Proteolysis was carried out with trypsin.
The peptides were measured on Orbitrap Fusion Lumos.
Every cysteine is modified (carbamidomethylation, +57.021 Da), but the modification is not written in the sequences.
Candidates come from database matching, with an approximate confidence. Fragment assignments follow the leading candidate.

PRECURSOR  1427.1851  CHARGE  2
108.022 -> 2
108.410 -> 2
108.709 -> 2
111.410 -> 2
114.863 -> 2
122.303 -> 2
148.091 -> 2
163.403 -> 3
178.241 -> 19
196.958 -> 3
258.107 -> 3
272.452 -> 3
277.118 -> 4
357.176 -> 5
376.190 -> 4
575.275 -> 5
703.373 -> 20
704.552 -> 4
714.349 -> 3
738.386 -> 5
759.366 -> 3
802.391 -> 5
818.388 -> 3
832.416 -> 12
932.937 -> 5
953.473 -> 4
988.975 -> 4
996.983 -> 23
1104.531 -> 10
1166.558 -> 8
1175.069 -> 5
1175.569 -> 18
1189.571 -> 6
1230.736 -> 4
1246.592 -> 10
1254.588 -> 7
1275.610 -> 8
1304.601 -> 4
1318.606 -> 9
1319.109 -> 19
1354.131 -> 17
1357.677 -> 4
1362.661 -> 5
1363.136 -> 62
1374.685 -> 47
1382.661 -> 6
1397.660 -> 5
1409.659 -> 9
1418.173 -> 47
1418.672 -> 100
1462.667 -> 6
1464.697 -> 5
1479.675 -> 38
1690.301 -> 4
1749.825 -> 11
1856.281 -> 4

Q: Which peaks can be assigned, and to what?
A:
y6 703.373
y7 832.416
y11 1275.610
y12 1374.685
y15 1749.825
y16²⁺ 953.473
y17²⁺ 996.983
y20²⁺ 1175.069
y23²⁺ 1362.661
b2 277.118
b3 376.190
b9 1104.531
b12 1479.675
b20²⁺ 1189.571
b22²⁺ 1318.606
b23²⁺ 1354.131
y20-NH3²⁺ 1166.558
b6-H2O 714.349
prec-H2O²⁺ 1418.173
prec-NH3²⁺ 1418.672
internal EQ 258.107
internal VEQ 357.176
b22²⁺ iso1 1319.109

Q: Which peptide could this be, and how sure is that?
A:
* EFVEQVESRPYDVLNSEEAREEAK: very high

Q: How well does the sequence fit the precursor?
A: Error in ppm: +3.2 (calculated m/z 1427.1805).

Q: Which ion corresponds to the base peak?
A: m/z 1418.672 represents prec-NH3²⁺, namely the whole peptide after loss of ammonia.

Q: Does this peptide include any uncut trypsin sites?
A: 1, after R20.